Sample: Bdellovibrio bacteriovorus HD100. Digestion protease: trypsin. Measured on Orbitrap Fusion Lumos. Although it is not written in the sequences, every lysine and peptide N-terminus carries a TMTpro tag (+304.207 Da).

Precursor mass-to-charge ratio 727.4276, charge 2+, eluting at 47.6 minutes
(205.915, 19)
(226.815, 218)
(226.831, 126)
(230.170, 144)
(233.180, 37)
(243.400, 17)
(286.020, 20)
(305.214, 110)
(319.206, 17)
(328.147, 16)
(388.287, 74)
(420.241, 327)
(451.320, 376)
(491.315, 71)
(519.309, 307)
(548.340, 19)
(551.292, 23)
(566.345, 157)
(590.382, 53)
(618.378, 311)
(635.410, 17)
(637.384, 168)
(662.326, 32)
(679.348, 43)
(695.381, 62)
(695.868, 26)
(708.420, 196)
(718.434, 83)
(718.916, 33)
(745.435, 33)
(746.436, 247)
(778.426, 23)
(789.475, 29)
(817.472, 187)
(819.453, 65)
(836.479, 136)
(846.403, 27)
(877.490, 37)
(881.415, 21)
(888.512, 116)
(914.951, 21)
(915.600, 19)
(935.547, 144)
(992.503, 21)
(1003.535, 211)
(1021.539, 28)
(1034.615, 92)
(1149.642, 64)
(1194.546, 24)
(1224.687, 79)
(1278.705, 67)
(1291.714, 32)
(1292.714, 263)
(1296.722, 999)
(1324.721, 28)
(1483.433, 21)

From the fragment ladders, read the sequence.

The precursor ion (m/z 727.4276, charge 2+) has a neutral mass of 1452.841 Da.

Reading from the C-terminal end, the y series starts at water plus a proton (19.018):
y1 451.320: +432.302 = K(+304.21)
y2 566.345: +115.025 = D
y3 637.384: +71.039 = A
y4 708.420: +71.036 = A
y5 836.479: +128.059 = Q
y6 935.547: +99.068 = V
y7 1034.615: +99.068 = V
Going from the last y ion to the whole peptide (MH+): 419.23 = D with the terminal +304.21

b series | from N-terminus | start H+ (1.007):
b1 420.241: +419.234 = D with the terminal +304.21
b2 519.309: +99.068 = V
b3 618.378: +99.069 = V
b4 746.436: +128.058 = Q
b5 817.472: +71.036 = A
b6 888.512: +71.040 = A
b7 1003.535: +115.023 = D
From the final b ion to the full peptide (MH+, water subtracted): 432.30 = K(+304.21)

The peptide in the match is DVVQAADK, at 1452.843 Da by calculation.

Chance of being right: 0.99
Peak labels: 451.32 y1 | 566.35 y2 | 637.38 y3 | 708.42 y4 | 836.48 y5 | 935.55 y6 | 1034.62 y7 | 420.24 b1 | 519.31 b2 | 618.38 b3 | 746.44 b4 | 817.47 b5 | 888.51 b6 | 1003.54 b7 | 548.34 y2-18 | 819.45 y5-17 | 491.32 a2 | 590.38 a3 | 789.48 a5 | 718.92 p-17(2+) | 305.21 cleaved tag